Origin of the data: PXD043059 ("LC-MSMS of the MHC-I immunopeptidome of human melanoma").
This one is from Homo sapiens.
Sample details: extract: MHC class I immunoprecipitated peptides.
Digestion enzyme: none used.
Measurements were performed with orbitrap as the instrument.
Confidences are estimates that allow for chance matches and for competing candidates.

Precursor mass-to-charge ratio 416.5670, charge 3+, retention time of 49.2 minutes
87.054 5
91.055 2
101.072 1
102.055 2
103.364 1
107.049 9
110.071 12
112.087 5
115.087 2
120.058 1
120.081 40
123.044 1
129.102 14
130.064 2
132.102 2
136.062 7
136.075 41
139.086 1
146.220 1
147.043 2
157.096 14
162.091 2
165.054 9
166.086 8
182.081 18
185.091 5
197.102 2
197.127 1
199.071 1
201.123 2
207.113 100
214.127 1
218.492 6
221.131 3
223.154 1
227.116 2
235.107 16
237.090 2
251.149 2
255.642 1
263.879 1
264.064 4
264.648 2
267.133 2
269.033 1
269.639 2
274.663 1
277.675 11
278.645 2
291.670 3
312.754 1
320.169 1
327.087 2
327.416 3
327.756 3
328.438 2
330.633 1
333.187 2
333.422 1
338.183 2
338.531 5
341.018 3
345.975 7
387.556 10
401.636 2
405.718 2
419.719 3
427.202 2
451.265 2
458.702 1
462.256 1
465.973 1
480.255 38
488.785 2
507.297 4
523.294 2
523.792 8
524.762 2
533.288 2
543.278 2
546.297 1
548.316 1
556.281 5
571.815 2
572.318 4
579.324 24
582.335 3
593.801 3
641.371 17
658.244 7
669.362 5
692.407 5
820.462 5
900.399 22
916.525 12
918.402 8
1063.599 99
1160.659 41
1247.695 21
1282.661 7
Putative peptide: SPSRQLVGRTF [firm]
Mods: none
Molecular formula: C54H90N18O16
Precursor error: +0.8 ppm
Explained intensity: 45%
Bond coverage: 9 of 10
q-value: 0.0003
Observed mass: 1246.679 Da
Labelled peaks: 1063.599 y9, 1160.659 y10, 120.081 imm(F), 480.255 y4, 579.324 y5, 641.371 a6, 157.096 a2, 387.556 y10+++, 166.086 y1, 523.792 y9-NH3++, 556.281 b5, 669.362 b6, 820.462 y7, 185.091 b2, 112.087 imm(R-NH3), 692.407 y6, 572.318 y10-NH3++, 582.335 PSRQL internal, 523.294 y9-H2O++, 278.645 b5++, 533.288 b10-NH3++, 488.785 y8++, 267.133 y2, 269.639 b5-H2O++, 214.127 GR internal, 101.072 imm(Q)